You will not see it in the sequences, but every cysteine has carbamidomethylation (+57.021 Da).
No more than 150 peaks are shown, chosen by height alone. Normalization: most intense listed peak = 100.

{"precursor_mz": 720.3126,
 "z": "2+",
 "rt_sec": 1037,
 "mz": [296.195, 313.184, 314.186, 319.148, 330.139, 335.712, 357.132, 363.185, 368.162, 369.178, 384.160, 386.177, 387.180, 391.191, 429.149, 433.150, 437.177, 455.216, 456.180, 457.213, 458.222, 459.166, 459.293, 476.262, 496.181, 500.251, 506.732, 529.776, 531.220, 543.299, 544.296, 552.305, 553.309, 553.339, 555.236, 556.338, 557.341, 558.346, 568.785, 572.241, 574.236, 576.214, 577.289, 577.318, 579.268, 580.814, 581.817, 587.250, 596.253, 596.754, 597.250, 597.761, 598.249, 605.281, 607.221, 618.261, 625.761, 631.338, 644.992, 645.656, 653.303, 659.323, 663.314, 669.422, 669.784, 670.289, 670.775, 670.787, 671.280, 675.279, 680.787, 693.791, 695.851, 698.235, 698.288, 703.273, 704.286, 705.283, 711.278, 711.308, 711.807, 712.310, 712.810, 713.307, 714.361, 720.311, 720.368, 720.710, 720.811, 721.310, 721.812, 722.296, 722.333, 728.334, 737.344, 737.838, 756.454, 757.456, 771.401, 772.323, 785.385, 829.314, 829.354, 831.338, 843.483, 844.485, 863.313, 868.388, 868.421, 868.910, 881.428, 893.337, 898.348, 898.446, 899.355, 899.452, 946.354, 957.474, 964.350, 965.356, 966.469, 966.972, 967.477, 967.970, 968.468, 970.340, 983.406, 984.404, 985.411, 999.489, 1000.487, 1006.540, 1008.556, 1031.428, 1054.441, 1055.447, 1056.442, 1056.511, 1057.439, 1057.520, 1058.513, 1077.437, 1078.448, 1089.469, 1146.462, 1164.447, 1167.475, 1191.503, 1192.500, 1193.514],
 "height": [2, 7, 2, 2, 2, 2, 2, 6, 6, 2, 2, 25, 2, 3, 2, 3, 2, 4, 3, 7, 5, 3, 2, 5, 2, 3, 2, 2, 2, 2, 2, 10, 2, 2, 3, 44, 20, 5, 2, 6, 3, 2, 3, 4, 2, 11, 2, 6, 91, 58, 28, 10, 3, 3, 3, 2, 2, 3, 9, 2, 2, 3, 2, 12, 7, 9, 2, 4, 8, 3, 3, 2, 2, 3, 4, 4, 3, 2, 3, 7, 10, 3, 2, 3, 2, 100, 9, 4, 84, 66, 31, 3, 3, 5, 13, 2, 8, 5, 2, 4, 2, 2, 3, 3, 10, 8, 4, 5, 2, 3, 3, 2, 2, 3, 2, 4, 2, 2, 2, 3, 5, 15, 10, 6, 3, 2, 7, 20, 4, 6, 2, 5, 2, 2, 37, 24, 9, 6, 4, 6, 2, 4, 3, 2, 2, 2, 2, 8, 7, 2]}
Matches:
1. TFHADMCTLSEK 99%
Modifications: only the fixed ones; Monoisotopic mass: 1438.6221 Da; Share of listed intensity explained: 60%; Bond coverage: 10 of 11; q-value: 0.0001; Cleavage: one end was not made by the enzyme; Order taken from the database: E11-K12
Assigned peaks: 363.185 [y_3]; 368.162 [b_3-H2O]; 369.178 [y_6^2+]; 386.177 [b_3]; 387.180 [b_3 isotope]; 457.213 [b_4]; 476.262 [y_4]; 572.241 [b_5]; 577.318 [y_5]; 587.250 [y_10-H2O^2+]; 596.253 [y_10^2+]; 596.754 [y_10^2+ isotope]; 597.250 [y_10^2+ 2nd isotope]; 669.784 [y_11^2+]; 670.289 [y_11^2+ isotope]; 670.787 [y_11^2+ 2nd isotope]; 703.273 [b_6]; 711.308 [p-H2O^2+]; 711.807 [p-NH3^2+]; 712.310 [p-NH3^2+ isotope]; 712.810 [p-NH3^2+ 2nd isotope]; 713.307 [p-NH3^2+ 3rd isotope]; 720.311 [p^2+]; 720.811 [p^2+ isotope]; 721.310 [p^2+ 2nd isotope]; 721.812 [p^2+ 3rd isotope]; 737.344 [y_6]; 863.313 [b_7]; 868.388 [y_7]; 946.354 [b_8-H2O]; 964.350 [b_8]; 965.356 [b_8 isotope]; 983.406 [y_8]; 1054.441 [y_9]; 1055.447 [y_9 isotope]; 1056.442 [y_9 2nd isotope]; 1057.439 [y_9 3rd isotope]; 1077.437 [b_9]; 1078.448 [b_9 isotope]; 1146.462 [b_10-H2O]; 1164.447 [b_10]; 1191.503 [y_10]; 1192.500 [y_10 isotope]

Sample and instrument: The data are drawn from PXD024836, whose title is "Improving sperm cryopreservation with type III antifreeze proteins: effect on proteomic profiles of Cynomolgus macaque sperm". Recorded for this sample: organism: Macaca fascicularis; material: sperm. The digesting enzyme was trypsin. The instrument used was timsTOF Pro.